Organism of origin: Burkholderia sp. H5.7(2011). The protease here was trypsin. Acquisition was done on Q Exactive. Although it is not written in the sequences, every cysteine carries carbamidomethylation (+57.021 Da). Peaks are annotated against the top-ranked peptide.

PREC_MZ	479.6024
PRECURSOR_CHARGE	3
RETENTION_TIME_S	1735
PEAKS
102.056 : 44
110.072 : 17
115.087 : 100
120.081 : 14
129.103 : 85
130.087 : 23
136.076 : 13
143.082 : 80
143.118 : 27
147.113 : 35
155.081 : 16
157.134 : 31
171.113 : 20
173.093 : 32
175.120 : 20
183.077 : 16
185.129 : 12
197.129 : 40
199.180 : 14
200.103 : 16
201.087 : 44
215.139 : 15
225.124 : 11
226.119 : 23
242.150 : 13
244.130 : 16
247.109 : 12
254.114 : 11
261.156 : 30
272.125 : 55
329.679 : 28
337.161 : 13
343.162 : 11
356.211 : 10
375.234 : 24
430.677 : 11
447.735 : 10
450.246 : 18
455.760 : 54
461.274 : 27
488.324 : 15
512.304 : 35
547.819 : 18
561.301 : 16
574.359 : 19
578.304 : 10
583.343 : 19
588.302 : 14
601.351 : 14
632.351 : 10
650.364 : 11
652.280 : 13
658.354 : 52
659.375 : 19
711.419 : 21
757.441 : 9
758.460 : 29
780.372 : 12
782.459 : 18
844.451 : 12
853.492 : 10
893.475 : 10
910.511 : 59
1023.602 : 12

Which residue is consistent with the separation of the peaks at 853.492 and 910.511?
The separation is 57.019, consistent with glycine (G) at residue mass 57.021.

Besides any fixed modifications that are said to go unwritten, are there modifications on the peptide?
No, nothing to report.

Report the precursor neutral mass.
1435.785 Da; that is (m/z − 1.00728) times 3.

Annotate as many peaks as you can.
102.056 -> imm. E | 110.072 -> imm. H | 115.087 -> a2 | 129.103 -> y1-H2O | 130.087 -> y1-NH3 | 143.082 -> b2 | 143.118 -> LG-CO internal | 147.113 -> y1 | 157.134 -> AL-CO internal | 171.113 -> LG internal | 173.093 -> AE-CO internal | 183.077 -> AE-H2O internal | 185.129 -> AL internal | 197.129 -> IT-H2O internal | 200.103 -> GAA internal | 201.087 -> AE internal | 215.139 -> IT internal | 242.150 -> ALG internal | 244.130 -> a3 | 254.114 -> b3-H2O | 261.156 -> y2 | 272.125 -> b3 | 337.161 -> GAAH internal | 343.162 -> b4 | 356.211 -> y6^2+ | 455.760 -> y9^2+ | 461.274 -> y4 | 512.304 -> y10^2+ | 547.819 -> y11^2+ | 574.359 -> y5 | 583.343 -> y12^2+ | 711.419 -> y6 | 782.459 -> y7 | 853.492 -> y8 | 893.475 -> y9-NH3 | 910.511 -> y9 | 1023.602 -> y10

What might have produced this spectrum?
AAEAALGAAHITVNK
Match probability: 99%

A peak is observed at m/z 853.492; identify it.
You are looking at y8 at m/z 853.492, which corresponds to the last 8 residues (AAHITVNK), charge 1+.

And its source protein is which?
Serine hydroxymethyltransferase (glyA_2, A0AAE8NJQ6, Burkholderia cepacia), residues 330 to 344 (shared; other genes: 3).

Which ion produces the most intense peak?
The peak at m/z 115.087 comes from a2, that is, the first 2 residues (AA), charge 1+, minus CO.